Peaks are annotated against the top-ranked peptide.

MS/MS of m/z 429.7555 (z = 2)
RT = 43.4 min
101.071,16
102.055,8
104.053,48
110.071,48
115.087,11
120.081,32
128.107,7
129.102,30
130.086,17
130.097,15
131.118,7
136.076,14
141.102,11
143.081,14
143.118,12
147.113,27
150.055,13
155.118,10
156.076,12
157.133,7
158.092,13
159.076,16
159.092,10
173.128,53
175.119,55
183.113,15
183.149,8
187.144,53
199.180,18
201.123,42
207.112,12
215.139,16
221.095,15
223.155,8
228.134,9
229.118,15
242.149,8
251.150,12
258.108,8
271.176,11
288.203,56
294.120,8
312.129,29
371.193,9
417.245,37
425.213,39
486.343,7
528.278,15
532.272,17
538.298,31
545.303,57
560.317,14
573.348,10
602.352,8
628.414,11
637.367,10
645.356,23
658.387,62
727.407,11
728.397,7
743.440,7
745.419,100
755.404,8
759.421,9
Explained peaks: 101.071: Imm-Q; 102.055: Imm-E; 158.092: y1-NH3; 173.128: a2; 175.119: y1; 183.113: b2-H2O; 201.123: b2; 271.176: y2-NH3; 288.203: y2; 371.193: int. LQE; 417.245: y3; 528.278: y4-NH3; 545.303: y4; 658.387: y5; 727.407: y6-H2O; 728.397: y6-NH3; 745.419: y6
Candidates: {"LSLQEIR": "99%"}
Modified residues: none; Theoretical neutral mass: 857.4971 Da; Mass error: -0.7 ppm; Explained intensity: 42%; Neutral mass: 857.496 Da

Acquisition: Taxonomy: Drosophila melanogaster. Digestion protease: trypsin. Note that the data were acquired on Q Exactive with HCD fragmentation.